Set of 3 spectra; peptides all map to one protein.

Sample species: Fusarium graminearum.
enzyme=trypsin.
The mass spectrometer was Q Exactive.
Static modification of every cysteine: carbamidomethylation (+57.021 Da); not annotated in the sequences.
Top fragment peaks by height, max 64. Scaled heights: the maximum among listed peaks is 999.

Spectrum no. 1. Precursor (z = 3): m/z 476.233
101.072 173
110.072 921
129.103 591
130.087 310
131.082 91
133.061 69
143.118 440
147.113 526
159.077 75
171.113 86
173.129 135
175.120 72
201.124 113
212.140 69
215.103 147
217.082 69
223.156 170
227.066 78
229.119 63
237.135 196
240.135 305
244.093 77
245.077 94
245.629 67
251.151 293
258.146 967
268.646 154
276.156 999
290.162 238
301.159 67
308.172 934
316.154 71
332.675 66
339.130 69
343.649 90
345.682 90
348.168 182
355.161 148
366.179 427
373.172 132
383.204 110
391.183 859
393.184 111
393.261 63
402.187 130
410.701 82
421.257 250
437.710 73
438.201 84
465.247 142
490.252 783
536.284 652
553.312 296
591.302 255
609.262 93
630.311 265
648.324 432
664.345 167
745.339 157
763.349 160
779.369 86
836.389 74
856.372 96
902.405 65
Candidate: AVHLDQDGTVDEK
ID confidence: 99%
Alternatives: none close
Peak assignments: 101.072 is Q immonium, 110.072 is H immonium, 129.103 is y1-H2O, 130.087 is y1-NH3, 131.082 is int. GT-CO, 143.118 is a2, 147.113 is y1, 159.077 is int. GT, 171.113 is b2, 173.129 is int. TV-CO, 201.124 is int. TV, 215.103 is int. VD, 217.082 is int. DE-CO, 223.156 is int. HL-CO, 227.066 is int. DE-H2O, 229.119 is int. LD, 237.135 is int. VH, 244.093 is int. DQ, 245.077 is int. DE, 245.629 is y4^2, 251.151 is int. HL, 258.146 is y2-H2O, 268.646 is b5^2, 276.156 is y2, 290.162 is b3-H2O, 308.172 is b3, 316.154 is y6-NH3^2, 332.675 is b6^2, 366.179 is int. HLD, 373.172 is y3-H2O, 391.183 is y3, 393.261 is a4, 421.257 is b4, 465.247 is int. VHLD, 490.252 is y4, 536.284 is b5, 591.302 is y5, 630.311 is y6-H2O, 648.324 is y6, 664.345 is b6, 745.339 is y7-H2O, 763.349 is y7, 779.369 is b7, 836.389 is b8

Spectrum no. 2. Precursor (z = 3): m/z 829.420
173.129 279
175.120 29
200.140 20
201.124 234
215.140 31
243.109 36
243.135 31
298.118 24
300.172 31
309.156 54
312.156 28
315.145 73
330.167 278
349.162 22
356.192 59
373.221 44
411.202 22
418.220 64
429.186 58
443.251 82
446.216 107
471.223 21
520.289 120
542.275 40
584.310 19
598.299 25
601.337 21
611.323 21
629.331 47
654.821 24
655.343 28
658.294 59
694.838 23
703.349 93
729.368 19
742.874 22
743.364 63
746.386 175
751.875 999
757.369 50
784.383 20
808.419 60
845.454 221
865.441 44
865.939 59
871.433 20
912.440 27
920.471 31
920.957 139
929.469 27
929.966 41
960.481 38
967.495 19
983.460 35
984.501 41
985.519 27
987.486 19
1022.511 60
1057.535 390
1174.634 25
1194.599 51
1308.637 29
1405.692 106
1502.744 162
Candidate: SLELWQNLPPNHPDVPEFPTR
ID confidence: 99%
Alternatives: none close
Peak assignments: 173.129 is a2, 175.120 is y1, 201.124 is b2, 215.140 is int. LE-CO, 243.109 is int. QN, 243.135 is int. LE, 300.172 is int. LW, 309.156 is int. PPN, 312.156 is b3-H2O, 315.145 is int. WQ, 330.167 is b3, 349.162 is int. PNH, 356.192 is y3-NH3, 373.221 is y3, 429.186 is int. WQN, 443.251 is b4, 446.216 is int. PPNH, 471.223 is int. PEFP, 520.289 is y4, 542.275 is int. LWQN, 601.337 is a5, 611.323 is b5-H2O, 629.331 is b5, 654.821 is y11^2, 658.294 is int. PPNHPD, 694.838 is y12-NH3^2, 703.349 is y12^2, 742.874 is y13-H2O^2, 743.364 is y13-NH3^2, 746.386 is y6, 751.875 is y13^2, 808.419 is y14^2, 845.454 is y7, 865.441 is y15^2, 865.939 is y15^2 isotope, 871.433 is b7, 920.471 is y16-H2O^2, 920.957 is y16-NH3^2, 929.469 is y16^2, 929.966 is y16^2 isotope, 960.481 is y8, 967.495 is b8-NH3, 1022.511 is y17^2, 1057.535 is y9, 1194.599 is y10, 1308.637 is y11, 1405.692 is y12, 1502.744 is y13

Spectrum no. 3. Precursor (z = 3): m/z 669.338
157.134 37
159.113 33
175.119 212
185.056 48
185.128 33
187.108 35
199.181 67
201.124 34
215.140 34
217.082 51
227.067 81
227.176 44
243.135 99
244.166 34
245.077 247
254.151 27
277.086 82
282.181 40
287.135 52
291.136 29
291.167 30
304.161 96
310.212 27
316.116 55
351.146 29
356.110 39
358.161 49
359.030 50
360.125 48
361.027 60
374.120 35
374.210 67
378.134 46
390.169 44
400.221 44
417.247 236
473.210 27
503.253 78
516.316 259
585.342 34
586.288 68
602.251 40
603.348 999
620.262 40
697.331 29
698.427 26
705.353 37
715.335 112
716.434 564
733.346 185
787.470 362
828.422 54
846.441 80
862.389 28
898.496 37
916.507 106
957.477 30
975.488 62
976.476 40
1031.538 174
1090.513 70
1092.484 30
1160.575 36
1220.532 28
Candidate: LLM(+15.99)ETELEDEALSVLER
ID confidence: 99%
Alternatives: none close
Peak assignments: 157.134 is int. AL-CO, 159.113 is int. SV-CO, 175.119 is y1, 185.128 is int. AL, 187.108 is int. SV, 199.181 is a2, 201.124 is int. LS, 215.140 is int. EL-CO, 217.082 is int. ED-CO, 227.067 is int. ED-H2O, 227.176 is b2, 243.135 is int. EL, 245.077 is int. ED, 277.086 is int. M(+15.99)E, 287.135 is y2-NH3, 304.161 is y2, 310.212 is b3-CH4SO, 316.116 is int. DEA, 356.110 is int. EDE-H2O, 358.161 is int. LED, 360.125 is int. M(+15.99)ET-H2O, 374.120 is int. EDE, 374.210 is b3, 378.134 is int. M(+15.99)ET, 390.169 is int. LM(+15.99)E, 400.221 is y3-NH3, 417.247 is y3, 503.253 is b4, 516.316 is y4, 585.342 is y5-H2O, 586.288 is b5-H2O, 603.348 is y5, 698.427 is y6-H2O, 705.353 is a6, 715.335 is b6-H2O, 716.434 is y6, 733.346 is b6, 787.470 is y7, 828.422 is b7-H2O, 846.441 is b7, 898.496 is y8-H2O, 916.507 is y8, 957.477 is b8-H2O, 975.488 is b8, 1031.538 is y9, 1090.513 is b9, 1160.575 is y10

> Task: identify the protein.
Uncharacterized protein (FUG_LOCUS257747, A0A2H3G442, Gibberella zeae).

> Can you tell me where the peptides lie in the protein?
AVHLDQDGTVDEK (79-91), SLELWQNLPPNHPDVPEFPTR (218-238), LLMETELEDEALSVLER (244-260).

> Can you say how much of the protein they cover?
Coverage 14% (51/375 residues).